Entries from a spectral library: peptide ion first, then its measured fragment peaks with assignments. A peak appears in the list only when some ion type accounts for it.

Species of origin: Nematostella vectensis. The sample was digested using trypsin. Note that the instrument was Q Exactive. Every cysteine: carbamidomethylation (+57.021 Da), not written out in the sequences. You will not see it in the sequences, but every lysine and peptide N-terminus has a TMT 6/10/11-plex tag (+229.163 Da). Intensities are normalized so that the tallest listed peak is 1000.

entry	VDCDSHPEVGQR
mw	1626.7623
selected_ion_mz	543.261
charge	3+
m/z 101.07 (I 13) (imm(Q))
m/z 110.07 (I 1000) (imm(H))
m/z 111.07 (I 34) (imm(H) M+1)
m/z 112.09 (I 26) (imm(R-NH3))
m/z 133.04 (I 12) (imm(C(cam)))
m/z 158.09 (I 34) (y(1)-NH3)
m/z 175.12 (I 146) (y(1))
m/z 186.09 (I 24) (int(GQ))
m/z 197.10 (I 75) (int(SH-CO))
m/z 199.11 (I 82) (int(PE-CO))
m/z 207.09 (I 14) (int(SH-H2O))
m/z 225.10 (I 117) (int(SH))
m/z 227.10 (I 132) (int(PE))
m/z 230.17 (I 89) (whole tag)
m/z 285.15 (I 13) (int(VGQ))
m/z 301.24 (I 33) (a(1))
m/z 326.17 (I 36) (int(PEV))
m/z 329.24 (I 55) (b(1))
m/z 360.20 (I 71) (y(3))
m/z 383.19 (I 12) (int(PEVG))
m/z 442.24 (I 26) (y(4)-NH3)
m/z 444.26 (I 117) (b(2))
m/z 459.27 (I 219) (y(4))
m/z 511.25 (I 15) (int(PEVGQ))
m/z 570.30 (I 19) (y(5)-H2O)
m/z 576.30 (I 14) (a(3))
m/z 588.31 (I 128) (y(5))
m/z 604.29 (I 33) (b(3))
m/z 667.35 (I 20) (y(6)-H2O)
m/z 668.33 (I 38) (y(6)-NH3)
m/z 685.36 (I 743) (y(6))
m/z 719.32 (I 387) (b(4))
m/z 778.36 (I 88) (a(5))
m/z 788.34 (I 89) (b(5)-H2O)
m/z 804.41 (I 19) (y(7)-H2O)
m/z 806.35 (I 235) (b(5))
m/z 822.42 (I 28) (y(7))
m/z 909.45 (I 20) (y(8))
m/z 915.42 (I 127) (a(6))
m/z 925.40 (I 26) (b(6)-H2O)
m/z 943.41 (I 61) (b(6))
m/z 1169.51 (I 30) (b(8))
m/z 1299.53 (I 12) (y(11))
Reliability: almost certain

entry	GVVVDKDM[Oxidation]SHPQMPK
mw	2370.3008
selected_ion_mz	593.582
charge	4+
m/z 110.07 (I 495) (imm(H))
m/z 198.12 (I 95) (int(PQ-CO))
m/z 226.12 (I 559) (int(PQ))
m/z 230.17 (I 227) (whole tag)
m/z 287.19 (I 27) (b(1))
m/z 357.16 (I 108) (int(PQM))
m/z 358.26 (I 37) (a(2))
m/z 376.27 (I 202) (y(1))
m/z 386.26 (I 63) (b(2))
m/z 473.33 (I 1000) (y(2))
m/z 483.77 (I 23) (y(6)++)
m/z 485.33 (I 65) (b(3))
m/z 584.39 (I 23) (b(4))
m/z 604.37 (I 300) (y(3))
m/z 699.42 (I 112) (b(5))
m/z 714.41 (I 29) (y(4)-H2O)
m/z 715.40 (I 68) (y(4)-NH3)
m/z 812.45 (I 72) (y(5)-NH3)
m/z 829.48 (I 323) (y(5))
m/z 1056.68 (I 32) (b(6))
m/z 1143.71 (I 96) (a(7))
m/z 1171.70 (I 265) (b(7))
m/z 1254.74 (I 59) (b(8)-CH4SO)
m/z 1318.74 (I 64) (b(8))
m/z 1341.77 (I 206) (b(9)-CH4SO)
m/z 1377.78 (I 43) (a(9))
m/z 1387.76 (I 33) (b(9)-H2O)
m/z 1405.77 (I 76) (b(9))
m/z 1478.83 (I 255) (b(10)-CH4SO)
m/z 1514.83 (I 178) (a(10))
m/z 1524.82 (I 33) (b(10)-H2O)
m/z 1542.83 (I 83) (b(10))
m/z 1703.94 (I 88) (b(12)-CH4SO)
m/z 1739.95 (I 33) (a(12))
m/z 1767.94 (I 33) (b(12))
Reliability: almost certain

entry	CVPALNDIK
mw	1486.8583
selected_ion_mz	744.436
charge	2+
m/z 169.10 (I 52) (int(PA))
m/z 228.13 (I 38) (int(LN))
m/z 230.17 (I 1000) (whole tag)
m/z 362.20 (I 170) (a(1))
m/z 376.27 (I 502) (y(1))
m/z 390.20 (I 714) (b(1))
m/z 461.27 (I 268) (a(2))
m/z 489.27 (I 485) (b(2))
m/z 489.36 (I 451) (y(2))
m/z 511.25 (I 65) (int(PALND))
m/z 604.38 (I 55) (y(3))
m/z 657.36 (I 103) (b(4))
m/z 718.43 (I 124) (y(4))
m/z 735.92 (I 44) (precursor-NH3++)
m/z 770.44 (I 58) (b(5))
m/z 831.51 (I 71) (y(5))
m/z 884.48 (I 45) (b(6))
m/z 902.55 (I 45) (y(6))
m/z 999.51 (I 193) (b(7))
m/z 999.60 (I 602) (y(7))
m/z 1098.67 (I 104) (y(8))
m/z 1112.60 (I 38) (b(8))
Reliability: almost certain

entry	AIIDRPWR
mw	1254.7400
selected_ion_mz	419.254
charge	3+
m/z 112.09 (I 385) (imm(R-NH3))
m/z 157.11 (I 74) (y(1)-H2O)
m/z 158.09 (I 170) (y(1)-NH3)
m/z 175.12 (I 950) (y(1))
m/z 230.17 (I 267) (whole tag)
m/z 256.14 (I 98) (int(PW-CO))
m/z 273.21 (I 73) (a(1))
m/z 284.14 (I 99) (int(PW))
m/z 301.21 (I 472) (b(1))
m/z 361.20 (I 118) (y(2))
m/z 386.29 (I 147) (a(2))
m/z 414.29 (I 752) (b(2))
m/z 440.24 (I 56) (y(3)-H2O)
m/z 441.22 (I 136) (y(3)-NH3)
m/z 458.25 (I 853) (y(3))
m/z 499.38 (I 55) (a(3))
m/z 527.37 (I 177) (b(3))
m/z 597.32 (I 269) (y(4)-NH3)
m/z 614.35 (I 1000) (y(4))
m/z 642.40 (I 347) (b(4))
m/z 712.35 (I 319) (y(5)-NH3)
m/z 770.51 (I 113) (a(5))
m/z 798.50 (I 220) (b(5))
m/z 825.43 (I 160) (y(6)-NH3)
m/z 842.46 (I 71) (y(6))
m/z 938.52 (I 58) (y(7)-NH3)
m/z 955.54 (I 112) (y(7))
Reliability: almost certain

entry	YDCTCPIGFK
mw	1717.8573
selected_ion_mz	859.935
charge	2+
m/z 120.08 (I 38) (imm(F))
m/z 133.04 (I 44) (imm(C(cam)))
m/z 136.08 (I 34) (imm(Y))
m/z 230.17 (I 1000) (whole tag)
m/z 365.24 (I 121) (a(1))
m/z 376.27 (I 456) (y(1))
m/z 393.23 (I 168) (b(1))
m/z 508.26 (I 421) (b(2))
m/z 523.34 (I 133) (y(2))
m/z 580.36 (I 464) (y(3))
m/z 640.29 (I 73) (a(3))
m/z 668.29 (I 115) (b(3))
m/z 693.44 (I 53) (y(4))
m/z 741.34 (I 78) (a(4))
m/z 769.34 (I 131) (b(4))
m/z 790.50 (I 480) (y(5))
m/z 901.37 (I 210) (a(5))
m/z 929.37 (I 318) (b(5))
m/z 950.53 (I 120) (y(6))
m/z 1026.42 (I 45) (b(6))
m/z 1051.58 (I 78) (y(7))
m/z 1111.51 (I 124) (a(7))
m/z 1139.50 (I 158) (b(7))
m/z 1196.52 (I 102) (b(8))
m/z 1211.60 (I 148) (y(8))
m/z 1315.59 (I 49) (a(9))
m/z 1326.63 (I 96) (y(9))
m/z 1343.59 (I 71) (b(9))
Reliability: almost certain